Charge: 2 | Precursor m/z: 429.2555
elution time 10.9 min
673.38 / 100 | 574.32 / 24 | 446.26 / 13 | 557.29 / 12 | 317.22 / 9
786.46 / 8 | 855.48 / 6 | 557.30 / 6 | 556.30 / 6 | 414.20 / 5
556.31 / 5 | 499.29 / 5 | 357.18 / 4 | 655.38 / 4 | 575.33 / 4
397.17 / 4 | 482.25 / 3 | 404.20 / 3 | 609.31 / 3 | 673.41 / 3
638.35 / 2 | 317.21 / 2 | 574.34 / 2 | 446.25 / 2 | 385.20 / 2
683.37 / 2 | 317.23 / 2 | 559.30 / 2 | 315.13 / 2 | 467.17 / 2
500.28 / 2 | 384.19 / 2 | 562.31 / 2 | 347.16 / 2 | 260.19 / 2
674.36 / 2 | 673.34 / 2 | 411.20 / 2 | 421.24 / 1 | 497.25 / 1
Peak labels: {"260.19": "y2 +LK", "317.22": "y3 +G", "446.26": "y4 +E", "574.32": "y5 +Q", "673.38": "y6 +V", "786.46": "y7 +I", "556.30": "y5-H2O", "557.29": "y5-NH3", "655.38": "y6-H2O", "315.13": "int(QEG)", "357.18": "int(VQE)"}
Best hit: AIVQEGLK
Match confidence: 0.99
Monoisotopic mass: 856.5018 Da
Error: -6.3 ppm
Share of listed intensity explained: 69%
Bond coverage: 6 of 7
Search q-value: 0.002
Protein: Chaperonin GroEL (groEL, P0CAT9)
Taxon: Caulobacter vibrioides
Peptide ends: one end was not made by the enzyme

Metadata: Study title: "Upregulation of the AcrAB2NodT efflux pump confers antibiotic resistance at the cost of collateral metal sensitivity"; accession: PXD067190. Source species: Caulobacter vibrioides. Recorded for this sample: material: whole cells (total protein fraction). Digestion protease: trypsin. The spectra were recorded on timsTOF Pro.